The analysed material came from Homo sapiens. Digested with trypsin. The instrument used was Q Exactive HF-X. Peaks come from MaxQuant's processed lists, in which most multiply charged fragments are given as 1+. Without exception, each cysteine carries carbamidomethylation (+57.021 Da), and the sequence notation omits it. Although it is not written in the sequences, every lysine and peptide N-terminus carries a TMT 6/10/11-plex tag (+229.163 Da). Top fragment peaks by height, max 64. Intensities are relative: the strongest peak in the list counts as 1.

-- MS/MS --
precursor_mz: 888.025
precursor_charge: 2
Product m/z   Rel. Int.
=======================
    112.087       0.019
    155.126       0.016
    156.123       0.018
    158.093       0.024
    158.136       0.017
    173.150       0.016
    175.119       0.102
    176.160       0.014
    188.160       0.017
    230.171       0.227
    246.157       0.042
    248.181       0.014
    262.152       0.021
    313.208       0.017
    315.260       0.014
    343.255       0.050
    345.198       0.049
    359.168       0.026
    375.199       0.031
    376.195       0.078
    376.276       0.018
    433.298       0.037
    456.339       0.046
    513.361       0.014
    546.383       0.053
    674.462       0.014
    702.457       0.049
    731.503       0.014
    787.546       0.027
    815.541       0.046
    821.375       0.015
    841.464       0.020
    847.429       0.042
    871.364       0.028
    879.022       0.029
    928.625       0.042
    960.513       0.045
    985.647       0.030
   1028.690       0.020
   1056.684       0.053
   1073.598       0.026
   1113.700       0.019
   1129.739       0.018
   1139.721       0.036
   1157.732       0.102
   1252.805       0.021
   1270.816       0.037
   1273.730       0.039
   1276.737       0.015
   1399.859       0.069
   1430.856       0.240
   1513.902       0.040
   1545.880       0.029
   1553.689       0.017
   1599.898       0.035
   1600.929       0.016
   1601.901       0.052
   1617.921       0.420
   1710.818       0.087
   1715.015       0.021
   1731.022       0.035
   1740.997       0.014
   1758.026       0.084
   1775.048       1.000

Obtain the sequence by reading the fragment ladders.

Precursor record: m/z 888.025 | charge 2+ | neutral mass 1774.035 Da.

Take water plus a proton (19.018) as the start and read the y series from the C-terminus:
y1 175.119: +156.101 = R
y2 262.152: +87.033 = S
y3 376.195: +114.043 = N
y? 847.429: +471.234 = a stretch of undetermined residues
y? 960.513: +113.084 = L/I
y? 1073.598: +113.085 = L/I
y? 1430.856: +357.258 = K(+229.16)
Gap between the last y ion and the whole peptide (MH+): 344.19 = D with the terminal +229.16

The b-ion series, read from the N-terminus, with a start of 1.007 (one proton):
b1 345.198: +344.191 = D with the terminal +229.16
b2 702.457: +357.259 = K(+229.16)
b3 815.541: +113.084 = L/I
b4 928.625: +113.084 = L/I
b5 985.647: +57.022 = G
b6 1056.684: +71.037 = A
b7 1157.732: +101.048 = T
b8 1270.816: +113.084 = L/I
b9 1399.859: +129.043 = E
b10 1513.902: +114.043 = N
b11 1600.929: +87.027 = S
Step from the last b ion to MH+ less water: 156.10 = R

Spectrum assigned to DKILGATIENSR (calc. 1774.035 Da). The ladders do not distinguish L from I.

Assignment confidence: 0.99
Annotated peaks: imm. R-NH3 = 112.087 | y1-NH3 = 158.093 | y1 = 175.119 | cleaved tag = 230.171 | y2 = 262.152 | b1 = 345.198 | y3-NH3 = 359.168 | y3 = 376.195 | a2 = 674.462 | b2 = 702.457 | a3 = 787.546 | b3 = 815.541 | y8 = 847.429 | precursor-H2O^2 = 879.022 | b4 = 928.625 | y9 = 960.513 | b5 = 985.647 | a6 = 1028.690 | b6 = 1056.684 | y10 = 1073.598 | a7 = 1129.739 | b7-H2O = 1139.721 | b7 = 1157.732 | b8-H2O = 1252.805 | b8 = 1270.816 | b9 = 1399.859 | y11 = 1430.856 | b10 = 1513.902 | b11 = 1600.929 | precursor = 1775.048